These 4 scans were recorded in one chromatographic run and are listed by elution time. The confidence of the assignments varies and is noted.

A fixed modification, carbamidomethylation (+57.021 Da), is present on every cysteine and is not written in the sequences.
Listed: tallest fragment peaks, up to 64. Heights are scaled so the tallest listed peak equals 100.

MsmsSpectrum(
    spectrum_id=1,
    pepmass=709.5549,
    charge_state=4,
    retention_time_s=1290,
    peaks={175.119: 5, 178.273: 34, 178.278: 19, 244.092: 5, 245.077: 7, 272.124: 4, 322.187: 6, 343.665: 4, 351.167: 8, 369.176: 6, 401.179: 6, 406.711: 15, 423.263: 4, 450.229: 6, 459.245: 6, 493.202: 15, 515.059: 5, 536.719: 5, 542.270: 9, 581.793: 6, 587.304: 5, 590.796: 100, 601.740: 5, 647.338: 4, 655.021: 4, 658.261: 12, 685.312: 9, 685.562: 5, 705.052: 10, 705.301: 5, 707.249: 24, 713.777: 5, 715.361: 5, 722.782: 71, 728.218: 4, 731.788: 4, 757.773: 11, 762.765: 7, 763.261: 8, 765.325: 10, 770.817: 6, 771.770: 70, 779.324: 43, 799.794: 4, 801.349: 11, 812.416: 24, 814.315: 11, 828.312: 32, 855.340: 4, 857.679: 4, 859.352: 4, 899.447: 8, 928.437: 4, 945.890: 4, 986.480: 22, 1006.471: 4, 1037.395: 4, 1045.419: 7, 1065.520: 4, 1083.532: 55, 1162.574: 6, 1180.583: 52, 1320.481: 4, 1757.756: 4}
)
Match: RREEDDS[Phospho]DSENELPPSSPQQHFR 95%
Peak assignments: y1+ (175.119), y2+ (322.187), y3+ (459.245), y4+ (587.304), y5+ (715.361), y6+ (812.416), y6++ (406.711), y7+ (899.447), y7++ (450.229), y8+ (986.480), y9+ (1083.532), y9++ (542.270), y10+ (1180.583), y10++ (590.796), y11++ (647.338), b5++ (343.665), b6+ (801.349), b6++ (401.179), b11++ (707.249), b12++ (771.770), b13++ (828.312), y9-H2O+ (1065.520), y10-H2O+ (1162.574), y10-H2O++ (581.793), b8-H3PO4++ (493.202), b9-H3PO4++ (536.719), b11-H3PO4++ (658.261), b12-H3PO4++ (722.782), b12-H2O++ (762.765), b12-NH3++ (763.261), b13-H3PO4++ (779.324), p-H2O++++ (705.052), p-NH3++++ (705.301), EN internal (244.092), ED internal (245.077), PSS internal (272.124), PPSS internal (369.176)

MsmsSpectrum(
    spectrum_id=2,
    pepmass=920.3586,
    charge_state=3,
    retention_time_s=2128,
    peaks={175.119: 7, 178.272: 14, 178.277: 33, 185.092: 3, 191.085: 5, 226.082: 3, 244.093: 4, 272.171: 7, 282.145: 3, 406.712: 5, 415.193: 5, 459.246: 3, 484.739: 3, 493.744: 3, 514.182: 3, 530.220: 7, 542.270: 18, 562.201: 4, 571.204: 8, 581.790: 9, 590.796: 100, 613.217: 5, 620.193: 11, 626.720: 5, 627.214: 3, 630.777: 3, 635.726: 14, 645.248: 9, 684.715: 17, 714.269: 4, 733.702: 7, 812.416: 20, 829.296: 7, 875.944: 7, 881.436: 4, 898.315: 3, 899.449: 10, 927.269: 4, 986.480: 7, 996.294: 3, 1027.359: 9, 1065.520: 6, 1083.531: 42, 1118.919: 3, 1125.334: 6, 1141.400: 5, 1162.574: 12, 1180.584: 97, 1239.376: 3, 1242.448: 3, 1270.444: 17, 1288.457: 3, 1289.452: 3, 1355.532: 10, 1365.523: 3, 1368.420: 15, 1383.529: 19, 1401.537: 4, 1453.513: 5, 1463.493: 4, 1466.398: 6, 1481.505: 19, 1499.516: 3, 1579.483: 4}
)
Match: REEDDS[Phospho]DS[Phospho]ENELPPSSPQQHFR 99%
Peak assignments: y1+ (175.119), y3+ (459.246), y6+ (812.416), y6++ (406.712), y7+ (899.449), y8+ (986.480), y8++ (493.744), y9+ (1083.531), y9++ (542.270), y10+ (1180.584), y10++ (590.796), b3+ (415.193), b4+ (530.220), b5+ (645.248), b7+ (927.269), b11+ (1466.398), b11++ (733.702), b12+ (1579.483), y7-H2O+ (881.436), y8-H2O++ (484.739), y9-H2O+ (1065.520), y10-H2O+ (1162.574), y10-H2O++ (581.790), b6-H3PO4+ (714.269), b7-H3PO4+ (829.296), b8-H3PO4+ (996.294), b9-H3PO4+ (1125.334), b10-H3PO4+ (1239.376), b10-H3PO4++ (620.193), b11-H3PO4+ (1368.420), b11-H3PO4++ (684.715), b12-H3PO4+ (1481.505), PS internal (185.092), EN-H2O internal (226.082), EN internal (244.093), PPS internal (282.145)

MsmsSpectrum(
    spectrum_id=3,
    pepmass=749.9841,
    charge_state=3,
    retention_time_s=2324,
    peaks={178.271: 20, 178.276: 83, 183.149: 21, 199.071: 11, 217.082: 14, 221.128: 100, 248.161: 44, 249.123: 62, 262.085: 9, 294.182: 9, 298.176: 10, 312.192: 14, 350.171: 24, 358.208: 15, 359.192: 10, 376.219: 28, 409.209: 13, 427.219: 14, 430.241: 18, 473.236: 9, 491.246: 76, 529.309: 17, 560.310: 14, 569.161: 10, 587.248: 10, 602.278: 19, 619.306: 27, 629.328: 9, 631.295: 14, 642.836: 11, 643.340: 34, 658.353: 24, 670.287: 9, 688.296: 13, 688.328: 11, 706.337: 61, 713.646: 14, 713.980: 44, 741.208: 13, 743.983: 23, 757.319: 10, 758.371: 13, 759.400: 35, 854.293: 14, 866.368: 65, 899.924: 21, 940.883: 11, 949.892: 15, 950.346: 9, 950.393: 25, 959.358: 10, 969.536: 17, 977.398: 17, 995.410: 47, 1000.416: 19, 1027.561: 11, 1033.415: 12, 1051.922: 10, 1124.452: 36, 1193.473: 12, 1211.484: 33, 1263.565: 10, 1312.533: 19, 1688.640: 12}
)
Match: unidentified

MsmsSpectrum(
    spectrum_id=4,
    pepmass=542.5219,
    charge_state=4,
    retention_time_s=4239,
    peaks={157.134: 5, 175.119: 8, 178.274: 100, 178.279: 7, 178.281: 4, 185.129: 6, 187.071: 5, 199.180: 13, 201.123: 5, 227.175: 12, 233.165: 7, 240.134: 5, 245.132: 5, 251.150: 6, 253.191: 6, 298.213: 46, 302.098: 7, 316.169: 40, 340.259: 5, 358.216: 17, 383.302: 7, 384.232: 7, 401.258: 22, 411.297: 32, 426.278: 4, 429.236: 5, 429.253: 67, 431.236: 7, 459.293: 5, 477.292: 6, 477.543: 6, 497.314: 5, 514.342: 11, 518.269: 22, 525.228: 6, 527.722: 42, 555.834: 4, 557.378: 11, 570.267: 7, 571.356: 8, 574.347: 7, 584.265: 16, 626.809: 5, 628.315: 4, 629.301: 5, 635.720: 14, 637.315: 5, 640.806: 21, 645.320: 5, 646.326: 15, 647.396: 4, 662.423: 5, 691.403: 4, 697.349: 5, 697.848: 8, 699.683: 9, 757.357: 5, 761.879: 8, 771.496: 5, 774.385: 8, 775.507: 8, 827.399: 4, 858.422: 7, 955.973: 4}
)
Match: AS[Phospho]VSKEGSIDIIIQQSQQR 40% / ASVSKEGS[Phospho]IDIIIQQSQQR 35% / ASVS[Phospho]KEGSIDIIIQQSQQR 20%
Too few site-determining ions to place the modification firmly.
Peak assignments for the first candidate: y1+ (175.119), y3+ (431.236), y4+ (518.269), y5+ (646.326), y6+ (774.385), b10++ (527.722), b11++ (584.265), b12++ (640.806), b13++ (697.349), y5-H2O+ (628.315), y5-NH3+ (629.301), y6-NH3+ (757.357), b3-H3PO4+ (240.134), III internal (340.259), SIDI internal (429.236), b13++ isotope (697.848)

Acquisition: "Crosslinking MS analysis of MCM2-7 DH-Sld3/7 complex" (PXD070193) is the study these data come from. Species: Saccharomyces cerevisiae. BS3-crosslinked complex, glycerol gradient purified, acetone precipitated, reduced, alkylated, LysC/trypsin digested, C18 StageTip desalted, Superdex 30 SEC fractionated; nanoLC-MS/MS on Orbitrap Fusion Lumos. Recorded for this sample: run type: fraction series; material: purified MCM2-7 double hexamer-Sld3/Sld7 protein complex; treatment: BS3 crosslinking; dose: 5 mM BS3; extract: tryptic peptides, size exclusion enriched crosslinked peptides; fraction: SEC fraction 9. The enzyme used for digestion was trypsin. Instrument: Orbitrap Fusion Lumos.